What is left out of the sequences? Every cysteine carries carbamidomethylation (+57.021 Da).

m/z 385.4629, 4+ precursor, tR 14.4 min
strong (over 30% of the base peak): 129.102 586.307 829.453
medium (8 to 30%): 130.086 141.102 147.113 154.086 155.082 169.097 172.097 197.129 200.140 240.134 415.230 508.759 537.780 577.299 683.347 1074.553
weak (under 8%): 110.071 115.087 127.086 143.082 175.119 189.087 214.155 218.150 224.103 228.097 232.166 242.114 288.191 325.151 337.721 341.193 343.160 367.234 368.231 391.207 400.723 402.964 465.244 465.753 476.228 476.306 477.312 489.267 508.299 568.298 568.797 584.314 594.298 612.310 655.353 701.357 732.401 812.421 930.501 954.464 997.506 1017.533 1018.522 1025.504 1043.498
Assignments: y1 at 147.113, y2 at 218.150, y5 at 489.267, y7 at 732.401, y8 at 829.453, y8++ at 415.230, y9 at 930.501, y9++ at 465.753, y10 at 1017.533, y11 at 1074.553, y11++ at 537.780, y12++ at 586.307, y12+++ at 391.207, b2 at 169.097, b3 at 240.134, b4 at 368.231, y1-H2O at 129.102, y1-NH3 at 130.086, y2-H2O at 200.140, y8-NH3 at 812.421, y12-H2O++ at 577.299, a2 at 141.102, internal PGS-H2O at 224.103, internal PGS at 242.114, internal PSR at 341.193, internal PGST at 343.160, internal PSRPSS at 612.310
Sequence: PAAKPGSTPSRPSSAK (prob. 99%)
Modifications: none
Mass error: +0.8 ppm
From protein: Microtubule-associated protein RP/EB family member 2 (MAPRE2, Q15555)
Residues: 210-225

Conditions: The sample under study is from Homo sapiens. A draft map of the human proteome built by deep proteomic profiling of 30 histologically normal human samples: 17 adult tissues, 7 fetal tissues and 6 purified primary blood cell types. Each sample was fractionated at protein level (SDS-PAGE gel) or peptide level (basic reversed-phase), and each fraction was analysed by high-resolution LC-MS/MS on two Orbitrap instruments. Experimental condition: clinical group: histologically normal; time: adult; material: spinal cord; extract: basic reversed-phase peptide fractionation; method: basic reversed-phase fractionation, LTQ Orbitrap Elite; fraction: 15. Fragmentation was carried out by HCD.